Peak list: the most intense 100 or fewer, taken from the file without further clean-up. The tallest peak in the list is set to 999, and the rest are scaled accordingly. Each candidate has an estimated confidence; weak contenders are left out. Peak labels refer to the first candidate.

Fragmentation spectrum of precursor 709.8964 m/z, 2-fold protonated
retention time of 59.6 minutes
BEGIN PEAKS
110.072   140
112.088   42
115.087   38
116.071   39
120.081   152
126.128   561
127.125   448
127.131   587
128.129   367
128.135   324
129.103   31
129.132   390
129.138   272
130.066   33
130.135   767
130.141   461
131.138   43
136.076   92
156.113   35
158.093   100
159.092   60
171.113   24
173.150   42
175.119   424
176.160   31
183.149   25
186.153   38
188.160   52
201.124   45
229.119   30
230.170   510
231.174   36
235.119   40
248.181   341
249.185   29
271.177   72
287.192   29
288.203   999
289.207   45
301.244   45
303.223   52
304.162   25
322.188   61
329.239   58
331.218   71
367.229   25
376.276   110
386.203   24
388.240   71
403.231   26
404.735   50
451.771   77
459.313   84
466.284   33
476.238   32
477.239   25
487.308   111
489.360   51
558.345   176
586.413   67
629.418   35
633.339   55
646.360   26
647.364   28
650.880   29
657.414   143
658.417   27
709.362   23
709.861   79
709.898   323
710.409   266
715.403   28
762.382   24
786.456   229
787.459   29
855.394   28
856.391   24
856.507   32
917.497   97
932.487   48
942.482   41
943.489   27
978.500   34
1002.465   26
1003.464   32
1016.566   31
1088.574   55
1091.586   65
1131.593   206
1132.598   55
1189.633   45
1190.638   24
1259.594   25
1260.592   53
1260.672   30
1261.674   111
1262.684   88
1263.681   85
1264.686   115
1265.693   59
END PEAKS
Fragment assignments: 175.119 y1 | 288.203 y2 | 403.231 y3 | 633.339 y5 | 762.382 y6 | 932.487 y8 | 1088.574 y10 | 331.218 b1 | 388.240 b2 | 487.308 b3 | 558.345 b4 | 657.414 b5 | 786.456 b6 | 917.497 b7 | 1016.566 b8 | 1131.593 b9 | 158.093 y1-NH3 | 271.177 y2-NH3 | 386.203 y3-NH3 | 303.223 a1 | 459.313 a3 | 629.418 a5 | 709.898 prec++ | 171.113 int. VA | 201.124 int. VE-CO | 229.119 int. VE | 112.088 imm R-NH3 | 230.170 cleaved tag | 126.128 reporter | 127.125 reporter | 127.131 reporter | 128.129 reporter | 128.135 reporter | 129.132 reporter | 129.138 reporter | 130.135 reporter | 130.141 reporter | 131.138 reporter | 231.174 cleaved tag isotope | 289.207 y2 isotope | 658.417 b5 isotope | 787.459 b6 isotope | 1132.598 b9 isotope
Sequence: [+229.1629]-TGVAVEMVDLR
How sure: almost certain
Modified residues: a TMT 6/10/11-plex tag on the N-terminus
Theoretical neutral mass: 1417.7802 Da
Explained intensity: 72%
Backbone bonds with an ion: 10 of 10
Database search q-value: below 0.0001
Precursor neutral mass: 1417.778 Da
Residues the ladder does not order: none

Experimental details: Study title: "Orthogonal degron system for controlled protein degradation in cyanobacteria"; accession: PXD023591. The sample was prepared from Synechococcus elongatus PCC 7942 = FACHB-805. Experimental condition: strain: PCC 7942; method: TMT labelling, nanoLC-MS/MS Q Exactive HF-X, HCD DDA; mixed conditions: uninduced, 2 h induced, 4 h induced degron system (3 replicates each). Peptides were generated by digestion with trypsin.